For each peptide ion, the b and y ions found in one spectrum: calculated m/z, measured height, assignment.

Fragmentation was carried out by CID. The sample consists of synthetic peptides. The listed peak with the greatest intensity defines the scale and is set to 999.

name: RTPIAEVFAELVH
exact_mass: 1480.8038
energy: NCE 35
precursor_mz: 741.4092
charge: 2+
msms:
  255.145: 60  # y2
  368.229: 50  # y3
  384.224: 20  # b7 2+
  457.758: 80  # b8 2+
  468.293: 30  # b4
  493.277: 120  # b9 2+
  497.272: 20  # y4
  539.330: 20  # b5
  557.798: 260  # b10 2+
  568.309: 40  # y5
  614.340: 170  # b11 2+
  663.874: 50  # b12 2+
  668.373: 100  # b6
  715.377: 70  # y6
  767.441: 160  # b7
  814.446: 40  # y7
  914.509: 130  # b8
  943.488: 10  # y8
  985.547: 90  # b9
  1014.525: 20  # y9
  1114.589: 360  # b10
  1224.662: 20  # y11
  1227.673: 350  # b11
  1325.710: 30  # y12
  1326.742: 999  # b12

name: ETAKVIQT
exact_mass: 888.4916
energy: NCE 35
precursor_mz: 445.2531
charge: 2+
msms:
  231.098: 375  # b2
  248.124: 999  # y2
  361.208: 250  # y3
  385.724: 624  # b7 2+
  460.277: 250  # y4
  588.372: 125  # y5
  642.382: 250  # b6
  659.409: 125  # y6
  770.441: 500  # b7

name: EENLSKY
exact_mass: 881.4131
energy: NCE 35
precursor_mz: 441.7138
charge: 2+
msms:
  182.081: 330  # y1
  259.092: 30  # b2
  310.176: 260  # y2
  312.671: 50  # y5 2+
  351.177: 30  # b6 2+
  397.208: 999  # y3
  486.219: 30  # b4
  510.292: 90  # y4
  573.251: 30  # b5
  624.335: 100  # y5
  701.346: 140  # b6